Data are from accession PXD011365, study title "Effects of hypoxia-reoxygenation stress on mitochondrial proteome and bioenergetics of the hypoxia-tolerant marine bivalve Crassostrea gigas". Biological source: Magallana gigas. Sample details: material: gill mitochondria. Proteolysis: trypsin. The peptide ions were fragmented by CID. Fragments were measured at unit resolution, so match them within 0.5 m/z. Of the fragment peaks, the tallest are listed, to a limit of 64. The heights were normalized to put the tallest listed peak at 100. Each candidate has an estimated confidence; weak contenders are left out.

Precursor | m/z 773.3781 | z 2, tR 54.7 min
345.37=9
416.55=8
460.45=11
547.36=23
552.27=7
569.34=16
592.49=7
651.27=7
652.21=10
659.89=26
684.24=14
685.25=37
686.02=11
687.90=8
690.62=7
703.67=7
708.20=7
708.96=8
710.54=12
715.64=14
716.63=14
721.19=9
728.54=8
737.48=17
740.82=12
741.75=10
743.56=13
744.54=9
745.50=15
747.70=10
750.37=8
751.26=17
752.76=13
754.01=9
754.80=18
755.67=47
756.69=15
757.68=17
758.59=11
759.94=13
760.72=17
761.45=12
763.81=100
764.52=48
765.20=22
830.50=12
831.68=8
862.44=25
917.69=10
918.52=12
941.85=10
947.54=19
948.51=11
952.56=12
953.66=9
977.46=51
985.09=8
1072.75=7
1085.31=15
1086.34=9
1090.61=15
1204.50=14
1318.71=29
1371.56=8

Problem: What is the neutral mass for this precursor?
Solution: Computed: 1544.742 Da. Method: (m/z − 1.00728) × 2.

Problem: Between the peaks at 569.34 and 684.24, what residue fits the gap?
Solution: Delta = 114.90; match: aspartate (D) (residue mass 115.03).

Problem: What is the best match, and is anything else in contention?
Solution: NINNLDSDLSDGLR
Estimated probability: 0.99

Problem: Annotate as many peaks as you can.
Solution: 345.37 y3, 460.45 y4, 547.36 y5, 552.27 b5-NH3, 569.34 b5, 659.89 y12 2+, 684.24 b6, 716.63 y13 2+, 764.52 precursor-H2O 2+, 862.44 y8, 977.46 y9, 1072.75 y10-H2O, 1090.61 y10, 1204.50 y11, 1318.71 y12, 1371.56 b13